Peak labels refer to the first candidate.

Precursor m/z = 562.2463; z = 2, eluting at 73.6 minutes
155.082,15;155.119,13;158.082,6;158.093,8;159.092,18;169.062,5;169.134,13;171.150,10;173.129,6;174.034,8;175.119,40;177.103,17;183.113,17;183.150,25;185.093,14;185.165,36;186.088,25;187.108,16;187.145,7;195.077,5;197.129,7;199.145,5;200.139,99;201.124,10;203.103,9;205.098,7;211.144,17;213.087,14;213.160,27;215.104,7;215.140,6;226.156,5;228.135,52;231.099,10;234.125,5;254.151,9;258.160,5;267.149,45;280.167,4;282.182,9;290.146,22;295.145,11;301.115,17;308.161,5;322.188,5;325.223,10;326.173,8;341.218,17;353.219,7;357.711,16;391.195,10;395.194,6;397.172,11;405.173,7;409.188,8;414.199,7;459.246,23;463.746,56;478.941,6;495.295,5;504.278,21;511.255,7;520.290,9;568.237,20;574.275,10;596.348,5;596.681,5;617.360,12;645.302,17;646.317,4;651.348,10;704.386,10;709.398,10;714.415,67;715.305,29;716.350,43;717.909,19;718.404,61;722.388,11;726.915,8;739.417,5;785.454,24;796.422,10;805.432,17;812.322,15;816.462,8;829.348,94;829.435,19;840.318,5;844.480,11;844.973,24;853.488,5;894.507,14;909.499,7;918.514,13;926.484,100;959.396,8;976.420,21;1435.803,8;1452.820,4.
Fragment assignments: 175.12 -> y1; 290.15 -> y2; 405.17 -> y3; 568.24 -> y4; 715.31 -> y5; 829.35 -> y6; 976.42 -> y7; 295.15 -> b2; 409.19 -> b3; 158.09 -> y1-NH3; 812.32 -> y6-NH3; 959.40 -> y7-NH3; 267.15 -> a2
Best candidate: FFNFYDDR
How sure: confident
Matched intensity: 19%
Precursor neutral mass: 1122.478 Da
Order taken from the database: none

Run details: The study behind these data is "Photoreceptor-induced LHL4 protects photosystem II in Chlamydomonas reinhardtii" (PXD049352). organism=Chlamydomonas reinhardtii. The protease here was trypsin. Instrument: Orbitrap Exploris 480.